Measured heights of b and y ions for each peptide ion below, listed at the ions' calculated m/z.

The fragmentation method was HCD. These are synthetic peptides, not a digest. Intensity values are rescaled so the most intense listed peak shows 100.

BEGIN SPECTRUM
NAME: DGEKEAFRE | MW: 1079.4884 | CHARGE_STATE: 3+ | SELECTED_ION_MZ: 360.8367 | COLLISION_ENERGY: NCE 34
	148.060|11 "y1"
	173.056|14 "b2"
	226.119|4 "y3^2"
	261.637|1 "y4^2"
	280.122|4 "b5^2"
	302.098|6 "b3"
	304.162|51 "y2"
	390.206|46 "y6^2"
	430.193|2 "b4"
	451.230|99 "y3"
	454.727|4 "y7^2"
	467.225|3 "b8^2"
	483.238|46 "y8^2"
	522.267|100 "y4"
	559.236|7 "b5"
	630.273|1 "b6"
	651.310|78 "y5"
	779.405|17 "y6"
END SPECTRUM

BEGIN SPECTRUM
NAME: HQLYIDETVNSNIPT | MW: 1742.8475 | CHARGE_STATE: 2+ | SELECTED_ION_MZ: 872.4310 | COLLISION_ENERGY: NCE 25
	120.066|2 "y1"
	217.118|100 "y2"
	266.125|4 "b2"
	330.202|4 "y3"
	379.209|2 "b3"
	542.272|3 "b4"
	550.275|4 "b9^2"
	607.296|3 "b10^2"
	650.812|8 "b11^2"
	655.356|5 "b5"
	707.833|4 "b12^2"
	764.376|34 "b13^2"
	770.383|4 "b6"
	899.426|4 "b7"
	1000.473|6 "b8"
	1099.542|12 "b9"
	1213.585|6 "b10"
	1300.617|5 "b11"
	1414.660|16 "b12"
	1527.744|50 "b13"
END SPECTRUM

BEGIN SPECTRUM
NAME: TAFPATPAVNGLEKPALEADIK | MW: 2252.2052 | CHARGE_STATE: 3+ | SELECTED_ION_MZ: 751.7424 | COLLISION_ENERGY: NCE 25
	147.113|3 "y1"
	173.092|39 "b2"
	260.197|14 "y2"
	320.160|28 "b3"
	375.224|1 "y3"
	417.213|7 "b4"
	428.742|2 "y8^2"
	446.261|3 "y4"
	488.250|2 "b5"
	492.790|1 "y9^2"
	575.304|1 "y5"
	642.364|1 "y12^2"
	688.388|7 "y6"
	699.375|2 "b14^2"
	699.385|2 "y13^2"
	748.920|2 "y14^2"
	784.438|1 "y15^2"
	832.965|53 "y16^2"
	856.477|9 "y8"
	883.488|17 "y17^2"
	919.007|13 "y18^2"
	967.533|100 "y19^2"
	984.572|2 "y9"
	997.515|1 "b20^2"
	1041.068|6 "y20^2"
	1113.615|1 "y10"
	1226.699|1 "y11"
	1283.721|1 "y12"
	1397.763|2 "y13"
	1496.832|1 "y14"
	1664.922|1 "y16"
END SPECTRUM

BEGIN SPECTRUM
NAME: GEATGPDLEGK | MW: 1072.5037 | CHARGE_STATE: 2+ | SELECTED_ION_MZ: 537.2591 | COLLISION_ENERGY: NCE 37
	147.113|4 "y1"
	187.071|100 "b2"
	204.134|28 "y2"
	258.108|18 "b3"
	329.674|19 "y6^2"
	333.177|18 "y3"
	358.185|5 "y7^2"
	359.156|4 "b4"
	408.709|2 "y8^2"
	416.178|1 "b5"
	444.227|1 "y9^2"
	446.261|17 "y4"
	513.230|1 "b6"
	561.288|6 "y5"
	658.341|19 "y6"
	715.362|30 "y7"
	741.341|1 "b8"
	816.410|14 "y8"
	887.447|9 "y9"
END SPECTRUM

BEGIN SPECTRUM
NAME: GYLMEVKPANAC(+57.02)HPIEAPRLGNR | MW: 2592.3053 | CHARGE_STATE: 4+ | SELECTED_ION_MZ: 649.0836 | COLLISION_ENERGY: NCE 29
	175.119|5 "y1"
	221.092|35 "b2"
	334.176|37 "b3"
	392.233|10 "y7^2"
	465.217|8 "b4"
	559.286|5 "y15^3"
	561.823|93 "y10^2"
	591.637|67 "y16^3"
	630.352|32 "y11^2"
	634.336|50 "y17^3"
	667.358|25 "y18^3"
	693.328|7 "b6"
	710.367|41 "y12^2"
	710.373|41 "y19^3"
	736.345|6 "b13^2"
	745.886|8 "y13^2"
	754.053|63 "y20^3"
	791.747|24 "y21^3"
	838.426|6 "y15^2"
	886.952|100 "y16^2"
	951.000|5 "y17^2"
	1103.555|5 "b10"
	1334.623|5 "b12"
END SPECTRUM

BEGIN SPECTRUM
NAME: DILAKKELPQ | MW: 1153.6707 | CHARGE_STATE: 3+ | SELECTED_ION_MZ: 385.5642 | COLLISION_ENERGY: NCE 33
	147.076|72 "y1"
	229.118|30 "b2"
	244.129|100 "y2"
	335.218|2 "b6^2"
	357.213|16 "y3"
	371.727|13 "y6^2"
	407.245|25 "y7^2"
	463.787|38 "y8^2"
	614.351|10 "y5"
	742.446|13 "y6"
	813.483|11 "y7"
END SPECTRUM

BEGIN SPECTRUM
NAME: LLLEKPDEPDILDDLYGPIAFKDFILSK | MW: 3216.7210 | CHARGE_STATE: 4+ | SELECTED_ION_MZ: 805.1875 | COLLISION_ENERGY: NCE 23
	147.113|2 "y1"
	227.175|100 "b2"
	234.145|5 "y2"
	340.259|13 "b3"
	347.229|4 "y3"
	460.313|1 "y4"
	469.302|9 "b4"
	469.763|3 "b8^2"
	499.289|1 "y8^2"
	518.290|3 "b9^2"
	534.808|1 "y9^2"
	537.976|1 "y14^3"
	575.803|38 "b10^2"
	597.397|6 "b5"
	607.381|2 "y5"
	632.345|46 "b11^2"
	639.876|7 "y11^2"
	652.356|8 "y17^3"
	668.387|40 "y12^2"
	688.887|12 "b12^2"
	690.050|4 "y18^3"
	722.408|1 "y6"
	746.401|9 "b13^2"
	749.919|56 "y13^2"
	760.744|24 "y20^3"
	803.914|15 "b14^2"
	809.477|2 "b7"
	850.503|1 "y7"
	860.456|4 "b15^2"
	863.974|25 "y15^2"
	874.451|3 "y23^3"
	917.149|3 "y24^3"
	921.488|70 "y16^2"
	938.519|17 "b8"
	941.988|2 "b16^2"
	960.164|7 "y25^3"
	970.499|1 "b17^2"
	978.030|36 "y17^2"
	997.858|40 "y26^3"
	1034.572|6 "y18^2"
	1035.553|8 "y27^3"
	1035.572|8 "b9"
	1068.609|1 "y9"
	1092.085|3 "y19^2"
	1140.612|3 "y20^2"
	1150.599|18 "b10"
	1263.683|11 "b11"
	1278.746|1 "y11"
	1311.173|2 "y23^2"
	1335.767|1 "y12"
	1376.767|1 "b12"
END SPECTRUM

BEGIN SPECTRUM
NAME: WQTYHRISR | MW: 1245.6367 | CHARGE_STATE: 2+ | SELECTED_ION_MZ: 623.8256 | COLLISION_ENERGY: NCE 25
	175.119|100 "y1"
	315.145|19 "b2"
	375.235|22 "y3"
	466.757|23 "y7^2"
	530.786|16 "y8^2"
	932.506|26 "y7"
	985.500|11 "b7"
	1072.532|62 "b8"
END SPECTRUM

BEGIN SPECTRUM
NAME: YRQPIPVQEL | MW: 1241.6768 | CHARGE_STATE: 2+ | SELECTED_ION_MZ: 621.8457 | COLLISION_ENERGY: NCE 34
	132.102|19 "y1"
	261.145|3 "y2"
	320.172|10 "b2"
	329.687|4 "b5^2"
	378.214|11 "b6^2"
	389.203|7 "y3"
	427.748|2 "b7^2"
	448.230|14 "b3"
	488.271|1 "y4"
	491.777|2 "b8^2"
	545.283|7 "b4"
	556.298|2 "b9^2"
	585.324|16 "y5"
	658.367|100 "b5"
	755.420|3 "b6"
	854.488|41 "b7"
	982.547|27 "b8"
	1079.621|1 "y9"
	1111.589|5 "b9"
END SPECTRUM

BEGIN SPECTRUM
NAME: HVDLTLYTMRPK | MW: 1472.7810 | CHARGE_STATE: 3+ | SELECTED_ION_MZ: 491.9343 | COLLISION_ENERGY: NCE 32
	147.113|1 "y1"
	237.135|20 "b2"
	244.166|7 "y2"
	266.157|1 "y4^2"
	283.650|2 "b5^2"
	316.681|11 "y5^2"
	352.162|12 "b3"
	398.213|16 "y6^2"
	400.267|8 "y3"
	454.755|2 "y7^2"
	465.246|24 "b4"
	472.248|2 "b8^2"
	505.279|2 "y8^2"
	531.307|36 "y4"
	566.293|42 "b5"
	615.819|2 "b10^2"
	619.334|2 "y10^2"
	632.355|100 "y5"
	668.868|2 "y11^2"
	679.377|33 "b6"
	795.418|69 "y6"
	842.441|5 "b7"
	908.502|11 "y7"
	1009.550|1 "y8"
END SPECTRUM

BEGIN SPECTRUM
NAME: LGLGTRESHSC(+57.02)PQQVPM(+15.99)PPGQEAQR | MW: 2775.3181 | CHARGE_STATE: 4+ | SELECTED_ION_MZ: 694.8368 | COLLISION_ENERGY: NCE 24
	252.132|1 "y4^2"
	303.178|1 "y2"
	374.215|1 "y3"
	393.199|1 "y7^2"
	441.725|57 "y8^2"
	475.230|5 "b13^3"
	503.257|2 "y4"
	515.243|1 "y9^2"
	517.916|13 "b14^3"
	550.939|7 "b15^3"
	563.769|48 "y10^2"
	583.290|3 "b16^3"
	599.785|2 "b11^2"
	613.303|2 "y11^2"
	631.316|2 "y5"
	632.301|4 "b17^3"
	688.337|4 "y6"
	712.341|9 "b13^2"
	776.370|40 "b14^2"
	785.390|15 "y7"
	789.888|1 "y14^2"
	825.904|100 "b15^2"
	874.431|1 "b16^2"
	882.443|49 "y8"
	947.949|32 "b17^2"
	951.501|2 "b9"
	1029.478|2 "y9"
	1038.533|1 "b10"
	1126.531|12 "y10"
	1198.563|1 "b11"
END SPECTRUM

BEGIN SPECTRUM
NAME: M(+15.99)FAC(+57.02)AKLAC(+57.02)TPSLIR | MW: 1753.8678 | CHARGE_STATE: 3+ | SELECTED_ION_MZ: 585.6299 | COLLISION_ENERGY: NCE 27
	175.119|4 "y1"
	288.203|2 "y2"
	293.190|20 "y5^2"
	295.111|21 "b2"
	343.713|4 "y6^2"
	363.159|1 "b6^2"
	366.148|16 "b3"
	401.287|2 "y3"
	419.701|3 "b7^2"
	423.729|4 "y7^2"
	455.220|4 "b8^2"
	459.247|1 "y8^2"
	488.319|6 "y4"
	515.789|1 "y9^2"
	526.179|2 "b4"
	535.235|4 "b9^2"
	579.837|7 "y10^2"
	585.372|100 "y5"
	585.759|5 "b10^2"
	597.216|3 "b5"
	615.355|12 "y11^2"
	686.420|17 "y6"
	695.371|45 "y12^2"
	725.311|3 "b6"
	730.889|88 "y13^2"
	804.423|18 "y14^2"
	838.395|2 "b7"
	846.450|17 "y7"
	909.432|3 "b8"
	917.487|14 "y8"
	1030.571|6 "y9"
	1069.463|1 "b9"
	1158.666|1 "y10"
	1170.510|2 "b10"
	1229.703|1 "y11"
END SPECTRUM

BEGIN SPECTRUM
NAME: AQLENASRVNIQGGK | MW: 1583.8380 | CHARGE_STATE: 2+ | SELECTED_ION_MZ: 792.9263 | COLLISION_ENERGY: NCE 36
	147.113|23 "y1"
	200.103|100 "b2"
	204.134|30 "y2"
	261.156|55 "y3"
	313.187|22 "b3"
	389.214|20 "y4"
	442.230|2 "b4"
	502.298|11 "y5"
	572.315|8 "y11^2"
	616.341|8 "y6"
	636.836|11 "y12^2"
	693.378|17 "y13^2"
	715.410|4 "y7"
	757.408|4 "y14^2"
	870.443|13 "b8"
	871.511|4 "y8"
	958.543|18 "y9"
	969.511|8 "b9"
	1029.580|21 "y10"
	1083.554|24 "b10"
	1143.623|31 "y11"
	1196.638|17 "b11"
	1272.666|37 "y12"
	1324.697|18 "b12"
	1385.750|33 "y13"
END SPECTRUM

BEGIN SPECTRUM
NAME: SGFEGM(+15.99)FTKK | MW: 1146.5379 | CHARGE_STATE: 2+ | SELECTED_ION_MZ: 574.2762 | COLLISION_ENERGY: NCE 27
	145.061|12 "b2"
	147.113|22 "y1"
	275.208|14 "y2"
	292.129|39 "b3"
	364.194|2 "y6^2"
	376.255|11 "y3"
	421.172|17 "b4"
	428.715|15 "y7^2"
	478.193|2 "b5"
	501.223|1 "b9^2"
	502.250|90 "y8^2"
	523.324|12 "y4"
	530.760|58 "y9^2"
	625.229|3 "b6"
	670.359|9 "y5"
	727.381|100 "y6"
	772.297|3 "b7"
	856.423|84 "y7"
	873.345|6 "b8"
	1001.440|6 "b9"
	1003.492|16 "y8"
	1060.513|3 "y9"
END SPECTRUM